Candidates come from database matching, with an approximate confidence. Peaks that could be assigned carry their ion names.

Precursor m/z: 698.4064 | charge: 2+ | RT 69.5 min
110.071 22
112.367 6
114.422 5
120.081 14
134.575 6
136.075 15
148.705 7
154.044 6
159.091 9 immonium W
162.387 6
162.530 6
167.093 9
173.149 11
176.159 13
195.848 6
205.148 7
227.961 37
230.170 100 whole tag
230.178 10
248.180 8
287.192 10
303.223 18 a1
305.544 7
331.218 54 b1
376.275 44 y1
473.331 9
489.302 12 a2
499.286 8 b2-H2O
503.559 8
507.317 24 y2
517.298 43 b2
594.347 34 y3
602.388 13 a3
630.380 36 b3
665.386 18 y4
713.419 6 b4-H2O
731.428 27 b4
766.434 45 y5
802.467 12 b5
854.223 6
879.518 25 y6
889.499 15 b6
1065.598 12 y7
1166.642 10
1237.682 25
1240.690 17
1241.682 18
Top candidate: [TMT6plex]-TWITASMK[TMT6plex]
Posterior probability: 99%
Elemental formula: C58[13C]8H108N12[15N]2O16S
Theoretical neutral mass: 1394.7998 Da
Explained intensity: 65%
Cleavages seen: 7 of 7
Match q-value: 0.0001

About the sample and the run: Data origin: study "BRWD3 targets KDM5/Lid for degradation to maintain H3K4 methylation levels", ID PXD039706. The sample derives from Drosophila melanogaster. 18-24 h embryos lysed in NP40 buffer; anti-HA magnetic bead IP; methanol/chloroform precipitation, trypsin digestion, TMT10plex labelling, pooled; MudPIT (C18/SCX) nanoLC-MS/MS with data-dependent HCD on Orbitrap. The digest was prepared with trypsin. The spectra come from Orbitrap Fusion, and fragmentation was by HCD.